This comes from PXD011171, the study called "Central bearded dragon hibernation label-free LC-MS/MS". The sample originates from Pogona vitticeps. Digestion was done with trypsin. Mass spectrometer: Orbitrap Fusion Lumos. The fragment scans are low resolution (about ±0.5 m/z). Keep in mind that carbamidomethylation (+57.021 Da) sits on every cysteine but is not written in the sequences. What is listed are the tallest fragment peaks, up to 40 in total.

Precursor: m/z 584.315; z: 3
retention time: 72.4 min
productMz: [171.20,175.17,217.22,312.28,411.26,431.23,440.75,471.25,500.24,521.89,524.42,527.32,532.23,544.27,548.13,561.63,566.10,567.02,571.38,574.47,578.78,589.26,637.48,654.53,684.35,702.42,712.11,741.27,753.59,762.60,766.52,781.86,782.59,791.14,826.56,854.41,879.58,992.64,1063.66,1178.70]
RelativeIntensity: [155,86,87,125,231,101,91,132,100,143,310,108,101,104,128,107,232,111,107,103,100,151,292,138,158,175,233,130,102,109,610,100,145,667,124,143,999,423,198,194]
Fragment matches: y7 (879.58); y14 2+ (791.14); y6 (766.52); y8 (992.64); y4 (524.42); y5 (637.48); y12 2+ (712.11); y3 (411.26); y9 (1063.66); y10 (1178.70); b2 (171.20); b9-H2O (854.41); y11 2+ (654.53); y2 (312.28); y13 2+ (762.60); y13-H2O 2+ (753.59); y9 2+ (532.23); y1 (175.17)
Sequence: GLGTDEDAIIEILVHR, firm, 99%
Modifications: none
Formula: C76H127N21O26
Monoisotopic mass: 1749.9261 Da
Matched intensity: 65%
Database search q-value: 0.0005
Protein: Annexin (ANXA4, A0ABM5EP80)
Position in protein: 29-44
Taxon: Pogona vitticeps
Neutral mass: 1749.923 Da
Stretches of unproven order: G1-L2